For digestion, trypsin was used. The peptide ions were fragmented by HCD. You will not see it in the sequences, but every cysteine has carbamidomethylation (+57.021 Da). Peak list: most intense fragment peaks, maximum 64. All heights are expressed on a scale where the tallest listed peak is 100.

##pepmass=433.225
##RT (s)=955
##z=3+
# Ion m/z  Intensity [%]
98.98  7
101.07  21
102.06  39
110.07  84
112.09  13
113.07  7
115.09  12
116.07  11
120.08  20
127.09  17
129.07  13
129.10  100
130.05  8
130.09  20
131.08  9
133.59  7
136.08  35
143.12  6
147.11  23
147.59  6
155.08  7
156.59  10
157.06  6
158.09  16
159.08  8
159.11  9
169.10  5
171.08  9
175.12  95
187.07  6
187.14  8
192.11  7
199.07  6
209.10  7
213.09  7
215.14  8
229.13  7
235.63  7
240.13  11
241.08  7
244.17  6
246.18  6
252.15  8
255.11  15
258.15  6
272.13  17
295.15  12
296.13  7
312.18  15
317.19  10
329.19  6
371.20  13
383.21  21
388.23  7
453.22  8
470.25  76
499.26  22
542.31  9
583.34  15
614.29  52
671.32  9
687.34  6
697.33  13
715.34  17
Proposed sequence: DRVQDTLSAHR (0.99)
Modifications: none
Intensity explained: 56%
Bonds covered: 9 of 10
Measured neutral mass: 1296.653 Da
Explained peaks: {"101.07": "imm. Q", "110.07": "imm. H", "112.09": "imm. R-NH3", "131.08": "internal SA-CO", "156.59": "y(2)^2+", "158.09": "y(1)-NH3", "159.08": "internal SA", "175.12": "y(1)", "187.14": "internal TL-CO", "192.11": "y(3)^2+", "209.10": "internal AH", "215.14": "internal TL", "235.63": "y(4)^2+", "255.11": "b(2)-NH3", "272.13": "b(2)", "295.15": "y(2)-NH3", "296.13": "internal SAH", "312.18": "y(2)", "371.20": "b(3)", "383.21": "y(3)", "453.22": "y(4)-NH3", "470.25": "y(4)", "499.26": "b(4)", "583.34": "y(5)", "614.29": "b(5)", "687.34": "a(6)", "697.33": "b(6)-H2O", "715.34": "b(6)"}